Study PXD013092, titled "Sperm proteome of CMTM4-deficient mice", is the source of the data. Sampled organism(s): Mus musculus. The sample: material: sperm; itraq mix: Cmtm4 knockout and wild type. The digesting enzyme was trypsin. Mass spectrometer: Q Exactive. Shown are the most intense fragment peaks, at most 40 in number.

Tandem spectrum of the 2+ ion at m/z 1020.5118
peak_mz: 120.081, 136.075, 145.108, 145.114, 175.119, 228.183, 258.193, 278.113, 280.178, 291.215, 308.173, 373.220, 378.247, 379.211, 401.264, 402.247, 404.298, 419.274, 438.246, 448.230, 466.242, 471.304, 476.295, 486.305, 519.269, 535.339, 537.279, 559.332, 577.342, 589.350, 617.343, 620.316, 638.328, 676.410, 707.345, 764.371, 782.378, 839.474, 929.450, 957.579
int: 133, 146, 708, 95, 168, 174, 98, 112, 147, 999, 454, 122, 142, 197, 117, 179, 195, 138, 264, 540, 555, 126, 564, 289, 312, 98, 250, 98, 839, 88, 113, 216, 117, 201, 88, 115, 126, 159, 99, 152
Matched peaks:
291.215,y1 +K[iTRAQ4plex]
419.274,y2 +Q
476.295,y3 +G
577.342,y4 +T
676.410,y5 +V
839.474,y6 +Y
308.173,b1 +[iTRAQ4plex]-Y
379.211,b2 +A
466.242,b3 +S
537.279,b4 +A
638.328,b5 +T
782.378,b7 +SG
929.450,b8 +F
401.264,y2-18
402.247,y2-17
559.332,y4-18
448.230,b3-18
519.269,b4-18
620.316,b5-18
707.345,b6-18
764.371,b7-18
280.178,a1
438.246,a3
278.113,internal NY
120.081,immonium F
136.075,immonium Y
145.108,intact tag
Candidates:
1. [iTRAQ4plex]-YASATSGFGTNYVTGQK[iTRAQ4plex] (confident)
Modifications: an iTRAQ 4-plex tag on the N-terminus and an iTRAQ 4-plex tag on K17; Calculated monoisotopic mass: 2039.0204 Da; Bond coverage: 13 of 16; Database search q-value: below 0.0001; Source protein: 3-keto-steroid reductase/17-beta-hydroxysteroid dehydrogenase 7 (Hsd17b7, O88736); Organism: Mus musculus; Order not shown by the fragments: S6-G7, G9-N11